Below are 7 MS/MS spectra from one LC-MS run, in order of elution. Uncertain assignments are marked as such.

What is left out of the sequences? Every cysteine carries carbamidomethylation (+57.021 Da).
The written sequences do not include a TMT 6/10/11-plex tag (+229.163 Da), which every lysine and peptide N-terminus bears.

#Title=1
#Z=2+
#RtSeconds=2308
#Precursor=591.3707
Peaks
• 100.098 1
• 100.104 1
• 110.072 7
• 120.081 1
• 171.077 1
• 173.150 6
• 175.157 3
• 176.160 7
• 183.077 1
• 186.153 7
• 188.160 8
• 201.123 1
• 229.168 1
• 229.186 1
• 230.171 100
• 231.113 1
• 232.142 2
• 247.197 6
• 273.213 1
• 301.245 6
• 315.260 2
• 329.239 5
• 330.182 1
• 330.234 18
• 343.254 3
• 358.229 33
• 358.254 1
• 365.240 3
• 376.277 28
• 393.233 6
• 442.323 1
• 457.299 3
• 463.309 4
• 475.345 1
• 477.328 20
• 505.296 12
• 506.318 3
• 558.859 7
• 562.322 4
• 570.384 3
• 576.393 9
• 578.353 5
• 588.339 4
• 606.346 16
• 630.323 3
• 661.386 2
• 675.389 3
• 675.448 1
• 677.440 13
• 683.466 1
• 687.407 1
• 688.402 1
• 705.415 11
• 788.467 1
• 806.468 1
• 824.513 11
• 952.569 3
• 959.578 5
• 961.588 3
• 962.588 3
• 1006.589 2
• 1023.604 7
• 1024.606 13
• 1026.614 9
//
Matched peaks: none
Top candidate: not identified

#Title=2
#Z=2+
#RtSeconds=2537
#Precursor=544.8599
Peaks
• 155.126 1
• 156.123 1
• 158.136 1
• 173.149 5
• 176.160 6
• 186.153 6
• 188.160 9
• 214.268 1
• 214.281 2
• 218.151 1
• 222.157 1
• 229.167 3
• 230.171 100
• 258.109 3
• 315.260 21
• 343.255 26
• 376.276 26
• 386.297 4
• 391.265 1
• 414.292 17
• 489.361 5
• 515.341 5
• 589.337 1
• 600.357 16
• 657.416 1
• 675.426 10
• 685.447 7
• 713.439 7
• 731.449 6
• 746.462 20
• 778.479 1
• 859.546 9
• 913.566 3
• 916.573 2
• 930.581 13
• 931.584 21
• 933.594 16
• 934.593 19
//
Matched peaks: none
Top candidate: unassigned

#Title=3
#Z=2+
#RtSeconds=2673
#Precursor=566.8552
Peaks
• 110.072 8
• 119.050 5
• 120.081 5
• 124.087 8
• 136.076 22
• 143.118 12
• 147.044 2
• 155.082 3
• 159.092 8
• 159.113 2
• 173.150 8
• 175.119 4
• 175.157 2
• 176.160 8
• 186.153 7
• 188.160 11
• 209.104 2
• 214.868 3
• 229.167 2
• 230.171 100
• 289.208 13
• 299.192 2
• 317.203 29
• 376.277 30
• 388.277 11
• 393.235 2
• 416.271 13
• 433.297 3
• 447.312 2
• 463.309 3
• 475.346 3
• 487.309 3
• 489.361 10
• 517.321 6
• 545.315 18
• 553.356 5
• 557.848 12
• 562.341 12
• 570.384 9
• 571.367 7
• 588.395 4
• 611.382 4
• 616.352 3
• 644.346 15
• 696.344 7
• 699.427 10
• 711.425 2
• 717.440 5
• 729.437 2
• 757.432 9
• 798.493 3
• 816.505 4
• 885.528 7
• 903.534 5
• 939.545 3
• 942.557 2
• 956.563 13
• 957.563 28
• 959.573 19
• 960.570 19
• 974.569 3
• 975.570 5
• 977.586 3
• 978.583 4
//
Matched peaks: none
Top candidate: unassigned

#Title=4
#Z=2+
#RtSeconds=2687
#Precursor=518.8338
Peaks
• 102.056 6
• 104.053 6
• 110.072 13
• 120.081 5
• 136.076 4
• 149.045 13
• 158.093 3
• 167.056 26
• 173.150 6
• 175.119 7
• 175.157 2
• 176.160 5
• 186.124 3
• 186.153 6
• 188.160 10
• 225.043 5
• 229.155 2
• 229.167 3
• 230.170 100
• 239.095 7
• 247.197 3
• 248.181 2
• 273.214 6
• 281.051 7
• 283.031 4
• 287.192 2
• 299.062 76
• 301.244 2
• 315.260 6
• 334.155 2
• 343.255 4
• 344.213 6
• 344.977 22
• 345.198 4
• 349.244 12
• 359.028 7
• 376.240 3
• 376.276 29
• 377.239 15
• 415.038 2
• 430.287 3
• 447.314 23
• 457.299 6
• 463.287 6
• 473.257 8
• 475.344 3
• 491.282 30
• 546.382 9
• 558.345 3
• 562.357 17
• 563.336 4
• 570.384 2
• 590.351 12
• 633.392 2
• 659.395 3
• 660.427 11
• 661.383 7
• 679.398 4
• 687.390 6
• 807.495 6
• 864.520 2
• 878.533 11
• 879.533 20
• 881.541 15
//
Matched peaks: none
Top candidate: unassigned

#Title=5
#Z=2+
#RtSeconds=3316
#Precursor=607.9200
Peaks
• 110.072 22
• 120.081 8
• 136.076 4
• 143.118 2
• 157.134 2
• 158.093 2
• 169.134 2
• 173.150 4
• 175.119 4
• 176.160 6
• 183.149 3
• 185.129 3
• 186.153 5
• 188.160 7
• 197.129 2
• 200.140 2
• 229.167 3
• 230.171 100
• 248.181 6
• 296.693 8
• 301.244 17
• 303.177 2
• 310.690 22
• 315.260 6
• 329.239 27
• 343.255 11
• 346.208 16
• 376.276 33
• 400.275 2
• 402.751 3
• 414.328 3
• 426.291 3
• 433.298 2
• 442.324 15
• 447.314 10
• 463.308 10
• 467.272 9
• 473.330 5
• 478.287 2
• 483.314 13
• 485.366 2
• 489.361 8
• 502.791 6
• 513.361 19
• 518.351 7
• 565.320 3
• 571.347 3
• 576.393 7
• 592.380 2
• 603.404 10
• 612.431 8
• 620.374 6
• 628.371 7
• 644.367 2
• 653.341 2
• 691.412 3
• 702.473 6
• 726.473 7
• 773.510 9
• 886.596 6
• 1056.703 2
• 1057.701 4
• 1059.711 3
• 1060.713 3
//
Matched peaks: 376.276 = y(1) | 489.361 = y(2) | 603.404 = y(3) | 702.473 = y(4) | 773.510 = y(5) | 886.596 = y(6) | 329.239 = b(1) | 442.324 = b(2) | 513.361 = b(3) | 612.431 = b(4) | 726.473 = b(5) | 301.244 = a(1) | 414.328 = a(2) | 485.366 = a(3) | 230.171 = intact tag
Top candidate: VIAVNLK - fairly confident, 90%
Calculated mass: 1213.8164 Da
Explained intensity: 50%
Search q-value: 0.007
Protein: (3R)-3-hydroxyacyl-CoA dehydrogenase (Hsd17b8, P50171)

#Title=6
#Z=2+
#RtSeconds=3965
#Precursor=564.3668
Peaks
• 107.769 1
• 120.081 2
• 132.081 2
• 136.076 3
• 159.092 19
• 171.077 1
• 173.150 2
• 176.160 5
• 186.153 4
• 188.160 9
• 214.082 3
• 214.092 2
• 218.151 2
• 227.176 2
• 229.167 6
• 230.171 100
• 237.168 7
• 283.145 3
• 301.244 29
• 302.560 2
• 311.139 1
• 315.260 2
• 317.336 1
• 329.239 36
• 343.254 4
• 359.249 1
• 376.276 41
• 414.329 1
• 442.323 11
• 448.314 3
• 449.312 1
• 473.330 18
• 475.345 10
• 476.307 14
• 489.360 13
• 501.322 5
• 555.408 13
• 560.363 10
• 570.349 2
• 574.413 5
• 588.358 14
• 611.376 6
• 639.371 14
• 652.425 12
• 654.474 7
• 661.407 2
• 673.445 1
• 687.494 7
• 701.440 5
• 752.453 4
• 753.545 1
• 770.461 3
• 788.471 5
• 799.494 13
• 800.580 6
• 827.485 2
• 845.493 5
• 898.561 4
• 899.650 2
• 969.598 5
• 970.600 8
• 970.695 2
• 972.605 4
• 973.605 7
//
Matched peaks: none
Top candidate: unknown

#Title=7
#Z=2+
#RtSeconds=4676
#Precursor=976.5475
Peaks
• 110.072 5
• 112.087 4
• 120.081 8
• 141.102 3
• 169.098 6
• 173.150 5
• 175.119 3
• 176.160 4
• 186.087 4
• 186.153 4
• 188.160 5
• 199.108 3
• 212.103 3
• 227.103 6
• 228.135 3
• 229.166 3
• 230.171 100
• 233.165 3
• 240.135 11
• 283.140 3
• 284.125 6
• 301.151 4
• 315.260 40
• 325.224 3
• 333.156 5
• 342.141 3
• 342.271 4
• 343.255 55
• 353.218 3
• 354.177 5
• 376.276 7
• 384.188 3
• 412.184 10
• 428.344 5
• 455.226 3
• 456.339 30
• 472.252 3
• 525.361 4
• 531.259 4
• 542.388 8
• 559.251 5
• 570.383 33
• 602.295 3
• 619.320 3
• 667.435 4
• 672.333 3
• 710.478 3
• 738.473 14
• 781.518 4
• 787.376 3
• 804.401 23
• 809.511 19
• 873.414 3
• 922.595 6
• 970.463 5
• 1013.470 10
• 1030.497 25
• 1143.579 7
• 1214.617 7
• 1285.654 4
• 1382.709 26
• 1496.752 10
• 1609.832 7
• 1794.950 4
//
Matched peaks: none
Top candidate: unidentified

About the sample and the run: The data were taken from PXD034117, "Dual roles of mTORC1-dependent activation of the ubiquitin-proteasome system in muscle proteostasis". This one is from Mus musculus. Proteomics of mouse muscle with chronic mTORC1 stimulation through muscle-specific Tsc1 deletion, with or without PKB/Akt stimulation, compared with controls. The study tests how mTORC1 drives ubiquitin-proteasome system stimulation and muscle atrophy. Gastrocnemius or tibialis anterior lysed in SDC, trypsin digested, TMT 10-plex labeled, high-pH fractionated into 12 fractions; nanoLC (EASY-nLC 1000, C18, 90 min gradient) on Q Exactive HF, HCD. The sample: material: skeletal muscle. Protease for the digest: trypsin. Instrument | Q Exactive HF.